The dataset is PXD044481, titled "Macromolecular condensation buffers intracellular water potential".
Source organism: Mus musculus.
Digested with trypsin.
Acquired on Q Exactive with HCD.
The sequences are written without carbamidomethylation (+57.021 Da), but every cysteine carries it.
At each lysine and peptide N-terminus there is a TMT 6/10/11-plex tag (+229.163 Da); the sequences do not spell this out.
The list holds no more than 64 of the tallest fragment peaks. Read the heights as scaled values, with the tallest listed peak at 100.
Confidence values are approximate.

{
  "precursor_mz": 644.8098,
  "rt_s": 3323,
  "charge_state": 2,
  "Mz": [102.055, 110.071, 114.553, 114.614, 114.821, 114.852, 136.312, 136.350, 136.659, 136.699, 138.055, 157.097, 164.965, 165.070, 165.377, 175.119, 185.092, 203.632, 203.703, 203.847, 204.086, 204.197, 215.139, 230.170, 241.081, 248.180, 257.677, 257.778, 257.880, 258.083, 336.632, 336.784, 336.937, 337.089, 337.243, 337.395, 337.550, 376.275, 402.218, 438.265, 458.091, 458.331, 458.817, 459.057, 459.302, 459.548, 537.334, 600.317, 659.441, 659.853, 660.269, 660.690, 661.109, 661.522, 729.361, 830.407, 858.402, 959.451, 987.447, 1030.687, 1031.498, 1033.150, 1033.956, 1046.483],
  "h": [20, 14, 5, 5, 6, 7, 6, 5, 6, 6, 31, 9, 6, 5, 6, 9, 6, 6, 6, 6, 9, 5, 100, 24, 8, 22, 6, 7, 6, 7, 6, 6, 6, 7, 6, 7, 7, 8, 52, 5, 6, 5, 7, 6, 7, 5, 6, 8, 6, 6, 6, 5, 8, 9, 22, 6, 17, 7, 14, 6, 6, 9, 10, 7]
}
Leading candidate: GDPTEEESPV
Match confidence: secure, 99%
Could also be: -
Modifications: only the fixed ones; Elemental formula: C51[13C]4H86N11[15N]O23; Calculated monoisotopic mass: 1287.6033 Da; Mass error: +1.3 ppm; Bond coverage: 6 of 9; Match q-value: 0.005; Protein: Monocarboxylate transporter 1 (Slc16a1, P53986); Protein positions: 484-493; Protein's organism: Mus musculus; Neutral mass: 1287.605 Da; Order taken from the database: G1-D2, P3-T4, P9-V10
Fragment annotation: 215.139 is y2 | 402.218 is b2 | 600.317 is b4 | 729.361 is b5 | 858.402 is b6 | 987.447 is b7 | 830.407 is a6 | 959.451 is a7 | 102.055 is imm E | 230.170 is whole tag